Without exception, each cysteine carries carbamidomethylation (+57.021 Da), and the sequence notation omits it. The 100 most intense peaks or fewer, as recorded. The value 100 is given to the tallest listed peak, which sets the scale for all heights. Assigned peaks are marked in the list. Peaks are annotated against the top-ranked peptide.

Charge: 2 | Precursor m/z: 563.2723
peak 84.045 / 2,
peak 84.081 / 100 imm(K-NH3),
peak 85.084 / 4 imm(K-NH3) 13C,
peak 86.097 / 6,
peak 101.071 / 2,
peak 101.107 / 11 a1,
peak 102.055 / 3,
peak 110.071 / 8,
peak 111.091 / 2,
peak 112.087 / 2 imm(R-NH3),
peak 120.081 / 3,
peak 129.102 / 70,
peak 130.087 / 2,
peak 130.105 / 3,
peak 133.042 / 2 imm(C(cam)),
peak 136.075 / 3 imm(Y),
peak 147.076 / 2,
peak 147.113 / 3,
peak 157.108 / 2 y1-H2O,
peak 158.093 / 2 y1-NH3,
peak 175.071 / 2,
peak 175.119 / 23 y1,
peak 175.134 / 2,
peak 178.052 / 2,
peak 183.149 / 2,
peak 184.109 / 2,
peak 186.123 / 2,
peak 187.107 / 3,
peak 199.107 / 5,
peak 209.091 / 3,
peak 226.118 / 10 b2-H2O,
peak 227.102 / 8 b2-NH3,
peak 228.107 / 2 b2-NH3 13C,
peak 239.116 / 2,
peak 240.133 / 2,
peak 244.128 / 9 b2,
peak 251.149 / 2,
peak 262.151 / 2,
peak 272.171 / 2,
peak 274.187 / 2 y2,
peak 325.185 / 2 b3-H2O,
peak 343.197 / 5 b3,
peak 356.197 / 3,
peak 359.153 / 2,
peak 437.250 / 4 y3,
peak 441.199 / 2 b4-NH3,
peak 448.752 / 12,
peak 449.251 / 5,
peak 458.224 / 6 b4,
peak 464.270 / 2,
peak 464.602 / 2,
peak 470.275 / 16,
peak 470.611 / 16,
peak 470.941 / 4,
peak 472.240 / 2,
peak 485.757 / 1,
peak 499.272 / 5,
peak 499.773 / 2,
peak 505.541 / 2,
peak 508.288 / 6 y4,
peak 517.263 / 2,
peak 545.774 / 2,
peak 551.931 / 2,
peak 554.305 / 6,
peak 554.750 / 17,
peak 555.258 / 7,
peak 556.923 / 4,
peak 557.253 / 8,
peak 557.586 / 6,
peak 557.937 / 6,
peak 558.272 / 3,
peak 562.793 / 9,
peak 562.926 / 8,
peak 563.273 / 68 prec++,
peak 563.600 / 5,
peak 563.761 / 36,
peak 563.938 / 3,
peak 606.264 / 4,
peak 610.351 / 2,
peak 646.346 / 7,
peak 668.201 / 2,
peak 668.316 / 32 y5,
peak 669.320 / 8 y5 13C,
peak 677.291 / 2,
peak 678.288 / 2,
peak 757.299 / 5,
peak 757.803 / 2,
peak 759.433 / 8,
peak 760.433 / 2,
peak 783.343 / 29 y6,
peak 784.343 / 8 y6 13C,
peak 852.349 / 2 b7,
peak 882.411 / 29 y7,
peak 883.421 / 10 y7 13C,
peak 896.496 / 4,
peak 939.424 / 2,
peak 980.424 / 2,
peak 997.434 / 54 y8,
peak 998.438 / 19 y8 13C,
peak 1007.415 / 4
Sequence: KDVDCAYVR (99%)
PTMs: only the fixed ones; Formula: C47H76N14O16S; Calculated mass: 1124.5284 Da; Backbone bonds with an ion: 8 of 8; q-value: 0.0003; Order taken from the database: none

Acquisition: Species listed for the study: Homo sapiens and Mus musculus. Proteins were cut into peptides with trypsin. Instrument used: Q Exactive.